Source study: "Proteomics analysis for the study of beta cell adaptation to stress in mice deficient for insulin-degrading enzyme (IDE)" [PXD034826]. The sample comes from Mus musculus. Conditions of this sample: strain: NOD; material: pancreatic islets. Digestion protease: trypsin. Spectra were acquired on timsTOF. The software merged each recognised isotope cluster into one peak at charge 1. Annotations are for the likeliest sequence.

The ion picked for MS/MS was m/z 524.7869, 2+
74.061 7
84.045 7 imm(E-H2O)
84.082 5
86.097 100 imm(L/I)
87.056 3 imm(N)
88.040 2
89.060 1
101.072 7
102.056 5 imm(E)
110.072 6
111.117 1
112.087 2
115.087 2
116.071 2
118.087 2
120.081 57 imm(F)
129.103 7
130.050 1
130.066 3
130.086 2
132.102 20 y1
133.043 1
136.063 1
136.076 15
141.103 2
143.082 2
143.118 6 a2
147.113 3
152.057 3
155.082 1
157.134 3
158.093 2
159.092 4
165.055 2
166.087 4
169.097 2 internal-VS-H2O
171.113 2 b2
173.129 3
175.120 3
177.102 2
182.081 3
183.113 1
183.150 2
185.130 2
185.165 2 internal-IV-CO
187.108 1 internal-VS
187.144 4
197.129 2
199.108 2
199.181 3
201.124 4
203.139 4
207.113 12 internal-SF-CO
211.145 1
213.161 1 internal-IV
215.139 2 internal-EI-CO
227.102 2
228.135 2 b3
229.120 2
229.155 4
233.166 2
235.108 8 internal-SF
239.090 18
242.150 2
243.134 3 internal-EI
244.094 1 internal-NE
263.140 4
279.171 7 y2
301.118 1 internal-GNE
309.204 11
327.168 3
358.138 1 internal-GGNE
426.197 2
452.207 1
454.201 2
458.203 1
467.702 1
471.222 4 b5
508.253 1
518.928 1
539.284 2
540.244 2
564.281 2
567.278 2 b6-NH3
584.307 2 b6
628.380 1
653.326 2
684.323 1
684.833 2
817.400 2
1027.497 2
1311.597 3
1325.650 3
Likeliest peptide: LGGNEIVSFL (prob. 0.70); something else (prob. 0.30)
Observed mass: 1047.559 Da